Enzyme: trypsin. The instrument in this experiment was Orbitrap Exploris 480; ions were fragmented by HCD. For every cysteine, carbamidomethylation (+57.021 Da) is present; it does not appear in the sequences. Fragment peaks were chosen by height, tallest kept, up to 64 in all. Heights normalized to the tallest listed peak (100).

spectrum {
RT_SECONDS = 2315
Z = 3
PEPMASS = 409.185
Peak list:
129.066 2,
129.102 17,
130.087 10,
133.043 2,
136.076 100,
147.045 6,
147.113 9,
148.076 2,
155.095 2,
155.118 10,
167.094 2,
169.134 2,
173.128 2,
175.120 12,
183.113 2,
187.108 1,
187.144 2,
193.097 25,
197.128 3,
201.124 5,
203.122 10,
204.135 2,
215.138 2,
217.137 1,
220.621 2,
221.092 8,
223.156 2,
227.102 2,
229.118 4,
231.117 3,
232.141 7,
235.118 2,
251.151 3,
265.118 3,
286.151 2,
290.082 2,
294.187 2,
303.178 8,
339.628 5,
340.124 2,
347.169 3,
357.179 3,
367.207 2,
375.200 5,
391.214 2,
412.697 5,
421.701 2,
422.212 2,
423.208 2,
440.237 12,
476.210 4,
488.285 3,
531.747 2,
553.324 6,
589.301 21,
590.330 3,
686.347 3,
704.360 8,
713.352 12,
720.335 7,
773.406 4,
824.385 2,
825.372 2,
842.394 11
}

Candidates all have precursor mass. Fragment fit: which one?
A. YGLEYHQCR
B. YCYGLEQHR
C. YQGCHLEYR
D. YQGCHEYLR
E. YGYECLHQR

The answer is E.

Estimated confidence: 0.99
Fragment annotation: 133.04 is Imm-C(cam), 136.08 is Imm-Y, 175.12 is y1, 193.10 is a2, 220.62 is y3²⁺, 221.09 is b2, 223.16 is int. LH-CO, 251.15 is int. LH, 286.15 is y2-NH3, 290.08 is int. EC, 303.18 is y2, 357.18 is y5²⁺, 412.70 is y6-H2O²⁺, 421.70 is y6²⁺, 423.21 is y3-NH3, 440.24 is y3, 531.75 is y8²⁺, 553.32 is y4, 713.35 is y5, 824.39 is y6-H2O, 825.37 is y6-NH3, 842.39 is y6